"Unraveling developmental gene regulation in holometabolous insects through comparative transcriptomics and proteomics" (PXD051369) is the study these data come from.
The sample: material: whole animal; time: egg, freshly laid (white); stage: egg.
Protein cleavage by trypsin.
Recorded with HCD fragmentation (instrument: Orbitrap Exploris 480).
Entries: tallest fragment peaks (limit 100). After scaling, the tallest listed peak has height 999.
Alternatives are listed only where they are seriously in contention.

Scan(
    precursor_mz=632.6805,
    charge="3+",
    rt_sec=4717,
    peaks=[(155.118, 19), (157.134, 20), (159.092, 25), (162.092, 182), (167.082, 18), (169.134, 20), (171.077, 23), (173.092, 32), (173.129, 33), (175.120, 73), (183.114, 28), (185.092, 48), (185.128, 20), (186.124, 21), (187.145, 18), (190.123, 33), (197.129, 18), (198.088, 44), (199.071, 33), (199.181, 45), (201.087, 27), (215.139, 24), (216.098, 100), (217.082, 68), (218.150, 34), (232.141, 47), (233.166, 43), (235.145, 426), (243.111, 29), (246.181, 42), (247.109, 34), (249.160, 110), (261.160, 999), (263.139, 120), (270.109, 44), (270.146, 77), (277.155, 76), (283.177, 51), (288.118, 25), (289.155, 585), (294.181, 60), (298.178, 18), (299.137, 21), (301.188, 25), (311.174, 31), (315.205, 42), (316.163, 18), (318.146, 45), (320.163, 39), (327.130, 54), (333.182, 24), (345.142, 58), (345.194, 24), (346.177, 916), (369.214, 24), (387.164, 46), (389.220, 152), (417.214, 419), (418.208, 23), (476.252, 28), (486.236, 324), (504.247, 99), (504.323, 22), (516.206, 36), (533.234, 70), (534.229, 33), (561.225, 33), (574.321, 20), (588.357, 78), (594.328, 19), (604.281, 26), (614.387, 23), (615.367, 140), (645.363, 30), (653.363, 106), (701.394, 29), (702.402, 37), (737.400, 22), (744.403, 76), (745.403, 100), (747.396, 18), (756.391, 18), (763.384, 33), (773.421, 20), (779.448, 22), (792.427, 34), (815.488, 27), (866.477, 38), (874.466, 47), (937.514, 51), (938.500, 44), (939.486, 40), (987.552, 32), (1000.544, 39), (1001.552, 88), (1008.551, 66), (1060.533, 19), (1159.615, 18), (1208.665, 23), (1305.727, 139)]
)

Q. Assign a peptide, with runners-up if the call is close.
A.
1. YVAGSIPSLAASK[+57.0215]SNFVK - 90%

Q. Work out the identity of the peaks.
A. y3 2+ (197.13), int. AGS-H2O (198.09), int. AGS (216.10), a2 (235.15), y2 (246.18), b2 (263.14), y5-NH3 2+ (289.16), int. SIP (298.18), b3-H2O (316.16), int. PSLA (369.21), y5 (594.33), y12 2+ (653.36), y13-NH3 2+ (701.39), y15-NH3 2+ (773.42), y6 (779.45), y7 (866.48), y8 (937.51), y9 (1008.55), y11 (1208.67), y12 (1305.73)

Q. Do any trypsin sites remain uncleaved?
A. No missed sites.

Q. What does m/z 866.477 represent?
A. Peak at m/z 866.477, assigned y7: the last 7 residues (SKSNFVK), charge 1+.

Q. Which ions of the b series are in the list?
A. b2.

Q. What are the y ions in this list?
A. y2, y3, y5, y6, y7, y8, y9, y11 and y12.